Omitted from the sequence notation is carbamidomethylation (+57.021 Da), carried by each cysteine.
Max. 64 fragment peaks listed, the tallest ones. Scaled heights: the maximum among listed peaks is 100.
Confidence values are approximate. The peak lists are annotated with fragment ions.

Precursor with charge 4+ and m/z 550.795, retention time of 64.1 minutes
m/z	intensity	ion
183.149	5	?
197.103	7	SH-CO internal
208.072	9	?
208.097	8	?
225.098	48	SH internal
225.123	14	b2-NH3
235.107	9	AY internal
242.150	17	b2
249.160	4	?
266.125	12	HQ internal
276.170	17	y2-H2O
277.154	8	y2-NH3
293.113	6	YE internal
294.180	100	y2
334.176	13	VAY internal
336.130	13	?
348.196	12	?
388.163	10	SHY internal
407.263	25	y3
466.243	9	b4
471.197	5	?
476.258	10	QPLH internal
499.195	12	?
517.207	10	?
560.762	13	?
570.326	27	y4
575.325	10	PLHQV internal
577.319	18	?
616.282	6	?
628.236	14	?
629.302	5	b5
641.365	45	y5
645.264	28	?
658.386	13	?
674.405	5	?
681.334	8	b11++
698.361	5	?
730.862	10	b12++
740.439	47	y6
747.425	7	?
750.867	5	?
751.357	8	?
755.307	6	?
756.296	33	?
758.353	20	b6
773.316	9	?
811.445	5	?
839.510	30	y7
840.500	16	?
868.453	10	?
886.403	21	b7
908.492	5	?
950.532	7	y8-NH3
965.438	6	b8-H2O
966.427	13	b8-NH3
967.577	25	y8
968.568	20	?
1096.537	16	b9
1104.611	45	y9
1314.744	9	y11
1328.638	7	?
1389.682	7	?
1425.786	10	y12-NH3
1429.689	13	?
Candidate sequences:
1. LQSHYEQPLHQVVAYIFK	firm
Theoretical neutral mass: 2199.1477 Da
Explained intensity: 67%
Backbone bonds with an ion: 13 of 17
Protein: FACT complex subunit POB3 (SMACR_02295, A0A8S8ZKF7)
Location: 333-350
Precursor neutral mass: 2199.151 Da

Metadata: This sample is of Sordaria macrospora origin. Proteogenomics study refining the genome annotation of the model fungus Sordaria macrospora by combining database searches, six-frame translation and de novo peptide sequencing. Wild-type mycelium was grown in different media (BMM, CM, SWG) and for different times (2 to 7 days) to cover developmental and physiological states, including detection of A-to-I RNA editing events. Proteins were proteolysed with trypsin.